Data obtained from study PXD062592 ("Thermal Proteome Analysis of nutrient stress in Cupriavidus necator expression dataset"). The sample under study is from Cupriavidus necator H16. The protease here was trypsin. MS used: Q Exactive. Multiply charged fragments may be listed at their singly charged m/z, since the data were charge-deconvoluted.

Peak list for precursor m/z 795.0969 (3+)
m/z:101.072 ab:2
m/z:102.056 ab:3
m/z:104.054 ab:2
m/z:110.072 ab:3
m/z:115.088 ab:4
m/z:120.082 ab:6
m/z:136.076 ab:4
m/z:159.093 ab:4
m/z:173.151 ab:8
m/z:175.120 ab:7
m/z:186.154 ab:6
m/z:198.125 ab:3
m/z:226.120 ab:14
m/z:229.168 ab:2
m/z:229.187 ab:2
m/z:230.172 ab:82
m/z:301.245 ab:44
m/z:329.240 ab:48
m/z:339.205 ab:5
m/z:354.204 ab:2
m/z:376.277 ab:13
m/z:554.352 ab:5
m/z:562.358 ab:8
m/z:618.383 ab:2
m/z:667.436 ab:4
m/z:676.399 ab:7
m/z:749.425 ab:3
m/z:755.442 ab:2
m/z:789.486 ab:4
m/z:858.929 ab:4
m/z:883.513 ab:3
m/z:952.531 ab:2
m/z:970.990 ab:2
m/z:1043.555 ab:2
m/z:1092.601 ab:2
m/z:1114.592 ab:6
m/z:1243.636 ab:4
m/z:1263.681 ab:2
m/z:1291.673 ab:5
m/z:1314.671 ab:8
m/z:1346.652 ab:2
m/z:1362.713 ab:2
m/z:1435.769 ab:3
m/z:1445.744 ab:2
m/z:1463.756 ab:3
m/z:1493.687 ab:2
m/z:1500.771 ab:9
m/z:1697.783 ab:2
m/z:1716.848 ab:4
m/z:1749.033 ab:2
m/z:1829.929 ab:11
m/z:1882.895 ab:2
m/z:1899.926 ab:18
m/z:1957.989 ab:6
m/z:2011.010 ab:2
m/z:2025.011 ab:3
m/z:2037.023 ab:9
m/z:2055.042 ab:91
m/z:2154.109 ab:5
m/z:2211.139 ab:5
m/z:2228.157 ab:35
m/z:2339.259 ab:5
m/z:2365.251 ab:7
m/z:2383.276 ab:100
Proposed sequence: (+229.16)-VPQLSESVAEATMLNWK(+229.16) with a sodium ion in place of a proton (+21.982 Da) (unlocalised)
Est. probability: 90%
Protein match: Dihydrolipoyllysine-residue succinyltransferase component of 2-oxoglutarate dehydrogenase complex (sucB, P52993)
Residues: 8-24
Species: Cupriavidus necator
Precursor neutral mass: 2382.269 Da
Peak annotations: Q immonium = 101.072, E immonium = 102.056, M immonium = 104.054, W immonium = 159.093, PQ-CO internal = 198.125, PQ internal = 226.120, cleaved tag = 230.172, a1 = 301.245, b1 = 329.240, PQL internal = 339.205, y1 = 376.277, b3 = 554.352, y2 = 562.358, b4 = 667.436, y3 = 676.399, y4 = 789.486, y13++ = 858.929, b6 = 883.513, b7-H2O = 952.531, y15-NH3++ = 970.990, y7 = 1092.601, y8 = 1243.636, a10 = 1263.681, b10 = 1291.673, y9 = 1314.671, b11 = 1362.713, a12 = 1435.769, b12-H2O = 1445.744, b12 = 1463.756, y11 = 1500.771, y13 = 1716.848, y14 = 1829.929, y15 = 1957.989, y16-H2O = 2037.023, y16 = 2055.042, precursor = 2383.276